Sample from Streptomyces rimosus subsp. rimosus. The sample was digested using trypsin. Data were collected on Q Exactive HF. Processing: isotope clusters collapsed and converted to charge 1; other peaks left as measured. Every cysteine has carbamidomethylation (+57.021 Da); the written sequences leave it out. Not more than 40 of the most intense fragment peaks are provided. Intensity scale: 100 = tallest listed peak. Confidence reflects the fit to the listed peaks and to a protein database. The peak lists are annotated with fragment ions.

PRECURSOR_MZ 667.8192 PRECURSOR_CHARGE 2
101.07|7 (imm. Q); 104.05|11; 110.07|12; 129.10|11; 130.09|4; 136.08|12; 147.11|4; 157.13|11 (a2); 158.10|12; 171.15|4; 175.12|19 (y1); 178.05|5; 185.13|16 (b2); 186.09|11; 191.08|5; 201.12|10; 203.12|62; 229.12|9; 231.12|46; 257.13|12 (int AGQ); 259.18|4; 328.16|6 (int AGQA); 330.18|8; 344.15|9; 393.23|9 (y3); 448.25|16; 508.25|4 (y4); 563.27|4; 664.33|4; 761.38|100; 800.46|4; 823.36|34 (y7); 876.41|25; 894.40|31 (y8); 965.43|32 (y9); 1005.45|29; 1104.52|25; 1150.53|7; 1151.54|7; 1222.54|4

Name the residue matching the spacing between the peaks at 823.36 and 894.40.
Between the peaks lies a gap of 71.04, matching alanine (A), for which the residue mass is 71.04.

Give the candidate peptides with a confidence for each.
* IAGQAAGEEDAFR | 99%
Probably co-isolated: MVVEDPTDTTAR, charge 2, m/z 667.82; its peaks: b2 231.12, b3 330.18, y4 448.25, y6 664.33, y7 761.38, y8 876.41, y9 1005.45, y10 1104.52